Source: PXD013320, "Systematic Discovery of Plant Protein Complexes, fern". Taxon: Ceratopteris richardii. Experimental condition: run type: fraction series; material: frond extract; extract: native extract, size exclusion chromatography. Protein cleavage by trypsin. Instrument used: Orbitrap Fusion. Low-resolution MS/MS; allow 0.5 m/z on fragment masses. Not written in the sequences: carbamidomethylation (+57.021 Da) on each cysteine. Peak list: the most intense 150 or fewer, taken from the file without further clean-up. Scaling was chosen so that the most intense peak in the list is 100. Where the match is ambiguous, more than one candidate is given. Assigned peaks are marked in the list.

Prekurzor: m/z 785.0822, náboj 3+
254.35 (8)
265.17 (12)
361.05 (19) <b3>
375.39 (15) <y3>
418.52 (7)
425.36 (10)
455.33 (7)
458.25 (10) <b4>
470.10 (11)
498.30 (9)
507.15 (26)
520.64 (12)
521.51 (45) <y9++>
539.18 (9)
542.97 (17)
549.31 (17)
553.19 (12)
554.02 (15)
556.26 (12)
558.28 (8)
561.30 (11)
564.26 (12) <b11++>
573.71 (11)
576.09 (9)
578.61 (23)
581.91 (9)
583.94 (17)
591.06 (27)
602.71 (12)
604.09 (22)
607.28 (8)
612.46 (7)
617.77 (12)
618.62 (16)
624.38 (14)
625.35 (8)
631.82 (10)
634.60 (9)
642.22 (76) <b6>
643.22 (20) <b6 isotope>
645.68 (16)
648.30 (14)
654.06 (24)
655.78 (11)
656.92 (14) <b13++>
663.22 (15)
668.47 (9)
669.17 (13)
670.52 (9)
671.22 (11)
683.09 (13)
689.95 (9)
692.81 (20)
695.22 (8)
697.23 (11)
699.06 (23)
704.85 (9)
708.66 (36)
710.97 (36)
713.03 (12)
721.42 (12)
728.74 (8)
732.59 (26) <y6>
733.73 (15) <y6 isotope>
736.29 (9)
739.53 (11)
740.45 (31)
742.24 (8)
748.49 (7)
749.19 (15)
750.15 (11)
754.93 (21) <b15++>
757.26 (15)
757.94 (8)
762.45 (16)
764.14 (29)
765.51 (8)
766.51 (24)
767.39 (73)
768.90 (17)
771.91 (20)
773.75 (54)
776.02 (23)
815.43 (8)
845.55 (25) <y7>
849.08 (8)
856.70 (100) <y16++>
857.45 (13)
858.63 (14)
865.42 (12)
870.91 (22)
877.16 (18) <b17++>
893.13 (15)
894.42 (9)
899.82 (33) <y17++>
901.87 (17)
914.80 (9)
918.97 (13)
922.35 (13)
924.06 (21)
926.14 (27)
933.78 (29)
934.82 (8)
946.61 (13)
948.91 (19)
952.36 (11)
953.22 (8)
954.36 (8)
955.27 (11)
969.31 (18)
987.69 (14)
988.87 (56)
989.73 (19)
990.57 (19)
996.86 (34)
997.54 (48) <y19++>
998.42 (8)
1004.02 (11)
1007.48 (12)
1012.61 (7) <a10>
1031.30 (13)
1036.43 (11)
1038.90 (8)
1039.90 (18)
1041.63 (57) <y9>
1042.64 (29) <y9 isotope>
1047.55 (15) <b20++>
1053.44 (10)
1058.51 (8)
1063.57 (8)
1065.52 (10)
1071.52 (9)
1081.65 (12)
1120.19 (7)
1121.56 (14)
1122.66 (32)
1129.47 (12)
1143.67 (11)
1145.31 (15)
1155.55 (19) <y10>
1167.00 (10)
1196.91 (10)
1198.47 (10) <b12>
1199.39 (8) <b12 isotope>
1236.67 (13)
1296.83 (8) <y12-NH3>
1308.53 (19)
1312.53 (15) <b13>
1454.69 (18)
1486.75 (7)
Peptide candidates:
- VNM(ox)PPSPPGFSANPVIMLLDLK: 0.99
Chemical formula: C107H173N25O30S2
Calculated monoisotopic mass: 2352.2222 Da
Mass error: +1.1 ppm
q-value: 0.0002
Observed mass: 2352.225 Da
Residues whose order the peaks leave open: V1-M3, P7-S11, P14-V15, L21-K22